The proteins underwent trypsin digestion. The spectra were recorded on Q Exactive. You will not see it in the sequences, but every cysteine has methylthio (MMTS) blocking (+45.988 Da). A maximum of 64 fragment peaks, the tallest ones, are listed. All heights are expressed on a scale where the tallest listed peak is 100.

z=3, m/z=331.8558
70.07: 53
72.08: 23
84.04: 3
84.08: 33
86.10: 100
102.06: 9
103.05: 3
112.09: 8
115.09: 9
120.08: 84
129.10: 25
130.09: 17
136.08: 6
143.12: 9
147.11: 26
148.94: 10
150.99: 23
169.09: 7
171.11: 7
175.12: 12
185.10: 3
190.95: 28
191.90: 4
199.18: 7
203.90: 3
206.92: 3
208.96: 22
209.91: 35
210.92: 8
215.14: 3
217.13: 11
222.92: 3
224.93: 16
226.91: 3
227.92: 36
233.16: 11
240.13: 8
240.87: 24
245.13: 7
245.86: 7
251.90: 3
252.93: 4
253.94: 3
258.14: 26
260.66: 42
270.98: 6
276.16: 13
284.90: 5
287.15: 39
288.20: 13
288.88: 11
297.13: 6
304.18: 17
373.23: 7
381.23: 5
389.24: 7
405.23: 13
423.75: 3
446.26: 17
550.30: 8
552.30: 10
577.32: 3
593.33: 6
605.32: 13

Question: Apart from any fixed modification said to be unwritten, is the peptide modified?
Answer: No modification to report.

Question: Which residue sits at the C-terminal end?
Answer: Lysine, written K.

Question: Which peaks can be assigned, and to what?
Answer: y1 +K (147.11); y2 +E (276.16); y3 +L (389.24); y4 +G (446.26); y5 +F (593.33); y7^2 +RP (423.75); b2 +FR (304.18); b5 +PFG (605.32); y1-H2O (129.10); y1-NH3 (130.09); y2-H2O (258.14); b2-NH3 (287.15); a3 (373.23); a5 (577.32); int(GL-CO) (143.12); int(GL) (171.11); int(PF-CO) (217.13); int(PF) (245.13); imm P (70.07); imm E-H2O (84.04); imm K-NH3 (84.08); imm L/I (86.10); imm E (102.06); imm R-NH3 (112.09); imm F (120.08)

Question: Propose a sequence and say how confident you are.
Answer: {"FRPFGLEK": "near certain"}